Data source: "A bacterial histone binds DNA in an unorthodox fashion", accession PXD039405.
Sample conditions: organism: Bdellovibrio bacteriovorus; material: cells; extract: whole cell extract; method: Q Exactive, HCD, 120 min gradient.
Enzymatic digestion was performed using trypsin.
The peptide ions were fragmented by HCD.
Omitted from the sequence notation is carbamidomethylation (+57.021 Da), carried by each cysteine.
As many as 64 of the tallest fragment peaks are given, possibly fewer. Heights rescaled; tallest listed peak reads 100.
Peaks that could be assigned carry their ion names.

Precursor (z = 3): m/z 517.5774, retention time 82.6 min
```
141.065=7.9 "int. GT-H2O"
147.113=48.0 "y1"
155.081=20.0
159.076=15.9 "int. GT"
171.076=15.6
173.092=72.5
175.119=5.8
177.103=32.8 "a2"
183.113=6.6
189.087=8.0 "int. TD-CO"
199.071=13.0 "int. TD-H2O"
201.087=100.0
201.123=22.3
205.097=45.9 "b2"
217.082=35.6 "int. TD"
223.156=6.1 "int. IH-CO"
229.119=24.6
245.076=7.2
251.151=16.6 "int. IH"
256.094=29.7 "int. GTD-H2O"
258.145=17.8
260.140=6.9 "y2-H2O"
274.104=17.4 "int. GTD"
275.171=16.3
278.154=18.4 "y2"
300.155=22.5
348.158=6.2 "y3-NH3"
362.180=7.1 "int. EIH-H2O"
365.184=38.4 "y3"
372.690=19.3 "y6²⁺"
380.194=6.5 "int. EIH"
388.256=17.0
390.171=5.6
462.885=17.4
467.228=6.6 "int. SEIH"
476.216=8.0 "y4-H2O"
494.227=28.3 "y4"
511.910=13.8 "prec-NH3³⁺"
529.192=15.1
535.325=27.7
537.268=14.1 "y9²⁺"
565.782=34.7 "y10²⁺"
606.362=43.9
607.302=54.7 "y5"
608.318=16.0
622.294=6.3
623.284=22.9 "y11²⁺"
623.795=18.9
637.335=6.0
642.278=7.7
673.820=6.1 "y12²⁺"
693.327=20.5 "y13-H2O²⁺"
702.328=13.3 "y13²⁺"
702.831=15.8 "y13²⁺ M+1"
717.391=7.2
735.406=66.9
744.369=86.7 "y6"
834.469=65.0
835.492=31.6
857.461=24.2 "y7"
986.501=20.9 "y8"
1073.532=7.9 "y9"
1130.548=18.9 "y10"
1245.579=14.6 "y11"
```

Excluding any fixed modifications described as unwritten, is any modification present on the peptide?
Modifications to report: none.

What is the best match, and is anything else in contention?
FGTDGSEIHLESMK (near certain)
Probable co-eluting peptide: AEVEAFLQK, charge 2, m/z 517.78; its peaks: b2 201.087, y2 275.171, b3 300.155, y3 388.256, y4 535.325, y5 606.362, y6 735.406, y7 834.469